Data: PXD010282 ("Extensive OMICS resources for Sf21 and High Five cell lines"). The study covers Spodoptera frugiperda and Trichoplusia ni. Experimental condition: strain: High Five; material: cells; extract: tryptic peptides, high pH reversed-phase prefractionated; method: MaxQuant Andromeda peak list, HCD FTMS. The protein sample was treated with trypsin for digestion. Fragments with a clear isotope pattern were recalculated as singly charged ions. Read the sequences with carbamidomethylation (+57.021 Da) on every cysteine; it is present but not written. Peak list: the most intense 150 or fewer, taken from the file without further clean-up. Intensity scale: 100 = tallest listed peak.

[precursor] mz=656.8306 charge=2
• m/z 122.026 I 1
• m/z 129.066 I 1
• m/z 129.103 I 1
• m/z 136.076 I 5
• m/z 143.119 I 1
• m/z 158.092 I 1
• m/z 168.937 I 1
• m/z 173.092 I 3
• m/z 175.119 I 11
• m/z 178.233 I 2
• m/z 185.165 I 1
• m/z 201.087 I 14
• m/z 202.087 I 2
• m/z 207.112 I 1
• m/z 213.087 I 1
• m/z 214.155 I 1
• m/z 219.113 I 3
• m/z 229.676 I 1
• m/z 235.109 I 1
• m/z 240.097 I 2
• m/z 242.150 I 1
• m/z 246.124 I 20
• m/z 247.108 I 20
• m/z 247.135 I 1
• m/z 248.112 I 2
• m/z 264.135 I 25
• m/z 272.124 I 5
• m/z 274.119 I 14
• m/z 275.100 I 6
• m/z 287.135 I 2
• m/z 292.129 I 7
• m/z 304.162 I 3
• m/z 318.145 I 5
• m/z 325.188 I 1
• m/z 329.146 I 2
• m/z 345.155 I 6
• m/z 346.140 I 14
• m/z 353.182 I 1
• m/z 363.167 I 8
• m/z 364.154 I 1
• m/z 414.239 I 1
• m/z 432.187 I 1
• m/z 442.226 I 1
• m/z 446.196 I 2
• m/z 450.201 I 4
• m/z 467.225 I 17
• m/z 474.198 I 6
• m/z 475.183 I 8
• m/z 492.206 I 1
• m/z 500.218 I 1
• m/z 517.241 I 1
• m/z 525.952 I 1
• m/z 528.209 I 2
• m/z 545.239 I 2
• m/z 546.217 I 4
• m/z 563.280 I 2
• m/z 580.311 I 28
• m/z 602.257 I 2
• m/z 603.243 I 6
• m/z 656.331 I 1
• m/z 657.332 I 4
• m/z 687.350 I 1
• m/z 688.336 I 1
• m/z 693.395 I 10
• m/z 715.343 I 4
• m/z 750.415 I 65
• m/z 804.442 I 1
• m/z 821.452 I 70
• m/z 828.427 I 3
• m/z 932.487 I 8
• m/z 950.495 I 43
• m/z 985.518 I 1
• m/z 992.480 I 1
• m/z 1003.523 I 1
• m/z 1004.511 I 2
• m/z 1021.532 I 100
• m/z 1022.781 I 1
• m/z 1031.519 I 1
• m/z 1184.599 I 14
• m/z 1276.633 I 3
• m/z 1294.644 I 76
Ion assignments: 175.119 -> y1, 304.162 -> y2, 467.225 -> y3, 580.311 -> y4, 693.395 -> y5, 750.415 -> y6, 821.452 -> y7, 950.495 -> y8, 1021.532 -> y9, 1184.599 -> y10, 292.129 -> b2, 363.167 -> b3, 492.206 -> b4, 158.092 -> y1-17, 287.135 -> y2-17, 450.201 -> y3-17, 563.280 -> y4-17, 932.487 -> y8-18, 1003.523 -> y9-18, 1004.511 -> y9-17, 274.119 -> b2-18, 275.100 -> b2-17, 345.155 -> b3-18, 346.140 -> b3-17, 474.198 -> b4-18, 475.183 -> b4-17, 545.239 -> b5-18, 546.217 -> b5-17, 602.257 -> b6-18, 603.243 -> b6-17, 715.343 -> b7-18, 828.427 -> b8-18, 992.480 -> b9-17, 264.135 -> a2, 129.066 -> int. AG, 173.092 -> int. AE-28, 201.087 -> int. AE, 207.112 -> int. YA-28, 235.109 -> int. YA, 242.150 -> int. AGI, 272.124 -> int. AEA, 329.146 -> int. AEAG, 136.076 -> imm Y
Candidate: QYAEAGIIYER
Certainty: secure, 99%
Not ruled out: nothing close
Modifications: none
Elemental formula: C59H89N15O19
Calculated mass: 1311.6459 Da
Share of listed intensity explained: 77%
Backbone bonds with an ion: 10 of 10
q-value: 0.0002
Protein: Elongator complex protein 1 (LOC113503364, A0A7E5WLQ1)
Position in protein: 958-968
Organism: Trichoplusia ni
Residues the ladder does not order: none